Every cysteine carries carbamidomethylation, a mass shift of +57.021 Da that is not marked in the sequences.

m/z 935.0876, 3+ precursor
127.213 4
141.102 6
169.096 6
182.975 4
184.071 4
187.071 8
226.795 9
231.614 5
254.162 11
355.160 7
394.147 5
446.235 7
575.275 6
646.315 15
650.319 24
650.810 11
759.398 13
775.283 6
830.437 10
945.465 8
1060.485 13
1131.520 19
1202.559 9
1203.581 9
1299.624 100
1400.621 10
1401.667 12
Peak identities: 446.24 y(4), 575.28 y(5) +E, 646.32 y(6) +A, 759.40 y(7) +I, 830.44 y(8) +A, 945.47 y(9) +D, 1060.49 y(10) +D, 1131.52 y(11) +A, 1202.56 y(12) +A, 1299.62 y(13) +P, 650.32 y(13)(2+), 187.07 b(2) +DA, 141.10 internal-PA-CO, 169.10 internal-PA, 355.16 internal-PAAD
Likeliest peptide: DALNSGSAGTDDEVATPAADDAIAEAAER
Conf.: 90%
Elemental formula: C112H179N33O51
Theoretical neutral mass: 2802.2428 Da
Error: -0.6 ppm
Intensity explained: 74%
Backbone bonds with an ion: 11 of 28

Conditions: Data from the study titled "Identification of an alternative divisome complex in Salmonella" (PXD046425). The sample was taken from Salmonella enterica subsp. enterica serovar Typhimurium str. SL1344. Sample conditions: strain: SL1344; material: membrane protein pull-down; genotype: deletion of PBP3SAL; medium: LB pH 4.6; time: mid-exponential phase; extract: NP-40 solubilised membrane proteins. Enzyme used for proteolysis: trypsin. Run on Orbitrap Exploris 240.